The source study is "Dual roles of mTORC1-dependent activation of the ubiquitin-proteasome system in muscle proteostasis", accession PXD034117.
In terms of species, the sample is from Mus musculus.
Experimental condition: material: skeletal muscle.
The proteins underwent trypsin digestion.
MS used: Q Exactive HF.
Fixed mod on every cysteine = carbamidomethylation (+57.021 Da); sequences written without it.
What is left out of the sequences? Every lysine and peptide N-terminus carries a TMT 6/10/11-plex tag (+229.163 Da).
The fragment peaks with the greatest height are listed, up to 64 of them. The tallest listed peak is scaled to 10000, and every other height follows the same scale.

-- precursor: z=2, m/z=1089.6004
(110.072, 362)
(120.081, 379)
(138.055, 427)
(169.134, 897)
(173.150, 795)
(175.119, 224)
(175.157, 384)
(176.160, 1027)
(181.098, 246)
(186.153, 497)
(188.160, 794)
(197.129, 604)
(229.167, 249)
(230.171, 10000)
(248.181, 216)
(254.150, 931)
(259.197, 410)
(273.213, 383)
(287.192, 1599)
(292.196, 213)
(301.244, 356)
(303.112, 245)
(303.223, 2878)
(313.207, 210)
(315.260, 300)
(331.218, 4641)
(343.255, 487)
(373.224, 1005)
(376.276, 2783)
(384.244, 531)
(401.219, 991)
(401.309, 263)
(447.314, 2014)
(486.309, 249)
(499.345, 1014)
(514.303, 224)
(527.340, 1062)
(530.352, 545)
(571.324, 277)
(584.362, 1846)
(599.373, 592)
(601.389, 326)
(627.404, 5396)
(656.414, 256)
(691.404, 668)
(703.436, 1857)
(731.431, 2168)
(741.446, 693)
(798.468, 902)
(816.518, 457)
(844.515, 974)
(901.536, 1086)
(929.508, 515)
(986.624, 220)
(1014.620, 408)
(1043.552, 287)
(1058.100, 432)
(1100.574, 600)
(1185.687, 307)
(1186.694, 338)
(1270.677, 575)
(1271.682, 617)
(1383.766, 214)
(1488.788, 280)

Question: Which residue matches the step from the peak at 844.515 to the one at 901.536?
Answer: Peak-to-peak difference 57.021; matches glycine (G), residue mass 57.021.

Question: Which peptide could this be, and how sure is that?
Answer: TPVGFIGLGNMGNPM[Oxidation]AK (95%)

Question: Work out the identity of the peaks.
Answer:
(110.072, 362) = ?
(120.081, 379) = F immonium
(138.055, 427) = ?
(169.134, 897) = ?
(173.150, 795) = ?
(175.119, 224) = ?
(175.157, 384) = ?
(176.160, 1027) = ?
(181.098, 246) = ?
(186.153, 497) = ?
(188.160, 794) = ?
(197.129, 604) = ?
(229.167, 249) = ?
(230.171, 10000) = tag ion
(248.181, 216) = ?
(254.150, 931) = internal PVG
(259.197, 410) = ?
(273.213, 383) = ?
(287.192, 1599) = ?
(292.196, 213) = ?
(301.244, 356) = ?
(303.112, 245) = internal GNM
(303.223, 2878) = a1
(313.207, 210) = ?
(315.260, 300) = ?
(331.218, 4641) = b1
(343.255, 487) = ?
(373.224, 1005) = ?
(376.276, 2783) = y1
(384.244, 531) = ?
(401.219, 991) = internal PVGF
(401.309, 263) = ?
(447.314, 2014) = y2
(486.309, 249) = ?
(499.345, 1014) = a3
(514.303, 224) = internal PVGFI
(527.340, 1062) = b3
(530.352, 545) = y3-CH4SO
(571.324, 277) = internal PVGFIG
(584.362, 1846) = b4
(599.373, 592) = ?
(601.389, 326) = ?
(627.404, 5396) = y4-CH4SO
(656.414, 256) = ?
(691.404, 668) = y4
(703.436, 1857) = a5
(731.431, 2168) = b5
(741.446, 693) = y5-CH4SO
(798.468, 902) = y6-CH4SO
(816.518, 457) = a6
(844.515, 974) = b6
(901.536, 1086) = b7
(929.508, 515) = y7-CH4SO
(986.624, 220) = a8
(1014.620, 408) = b8
(1043.552, 287) = y8-CH4SO
(1058.100, 432) = ?
(1100.574, 600) = y9-CH4SO
(1185.687, 307) = b10
(1186.694, 338) = b10 M+1
(1270.677, 575) = y11-CH4SO
(1271.682, 617) = y11-CH4SO M+1
(1383.766, 214) = y12-CH4SO
(1488.788, 280) = ?

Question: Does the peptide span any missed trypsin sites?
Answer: No missed sites.